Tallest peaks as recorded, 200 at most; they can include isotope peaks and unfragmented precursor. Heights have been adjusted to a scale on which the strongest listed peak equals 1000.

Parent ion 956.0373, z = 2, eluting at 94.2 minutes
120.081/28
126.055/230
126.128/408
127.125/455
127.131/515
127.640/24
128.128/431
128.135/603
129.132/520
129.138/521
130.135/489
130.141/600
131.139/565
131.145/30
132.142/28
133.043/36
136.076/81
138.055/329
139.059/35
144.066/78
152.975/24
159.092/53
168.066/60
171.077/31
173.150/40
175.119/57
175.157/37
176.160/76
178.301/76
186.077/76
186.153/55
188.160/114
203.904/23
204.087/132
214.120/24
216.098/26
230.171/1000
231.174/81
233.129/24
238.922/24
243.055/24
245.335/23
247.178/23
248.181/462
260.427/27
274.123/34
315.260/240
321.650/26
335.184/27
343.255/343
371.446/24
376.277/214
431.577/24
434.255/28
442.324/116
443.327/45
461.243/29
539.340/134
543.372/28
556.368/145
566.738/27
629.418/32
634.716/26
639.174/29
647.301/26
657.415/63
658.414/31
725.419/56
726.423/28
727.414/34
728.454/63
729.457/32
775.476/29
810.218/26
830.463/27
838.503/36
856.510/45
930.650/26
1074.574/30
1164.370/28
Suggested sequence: [+229.1629]-IVNTAQGC[+57.0215]LWYK[+229.1629] [secure]
Formula: C82[13C]8H141N19[15N]2O22S; Mass error: +5.8 ppm; Share of listed intensity explained: 75%; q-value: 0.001; Species: Mus musculus; Precursor neutral mass: 1910.060 Da; Order taken from the database: G7-C8
Interpreted peaks: {"230.171": "tag ion", "128.135": "tag reporter", "130.141": "tag reporter", "131.139": "tag reporter", "129.138": "tag reporter", "129.132": "tag reporter", "127.131": "tag reporter", "130.135": "tag reporter", "127.125": "tag reporter", "128.128": "tag reporter", "126.128": "tag reporter", "343.255": "b1", "315.260": "a1", "376.277": "y1", "556.368": "b3", "539.340": "y2", "442.324": "b2", "136.076": "immonium Y", "231.174": "tag ion M+1", "728.454": "b5", "657.415": "b4", "725.419": "y3", "159.092": "immonium W", "856.510": "b6", "443.327": "b2 M+1", "838.503": "y4", "133.043": "immonium C(cam)", "729.457": "b5 M+1", "629.418": "a4", "658.414": "b4 M+1", "131.145": "tag reporter", "132.142": "tag reporter M+1", "726.423": "y3 M+1"}

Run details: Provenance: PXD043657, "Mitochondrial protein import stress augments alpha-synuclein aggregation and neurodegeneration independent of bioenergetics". This one is from Mus musculus. Cleaved with trypsin. Tandem mass spectra were obtained on Orbitrap Fusion Lumos.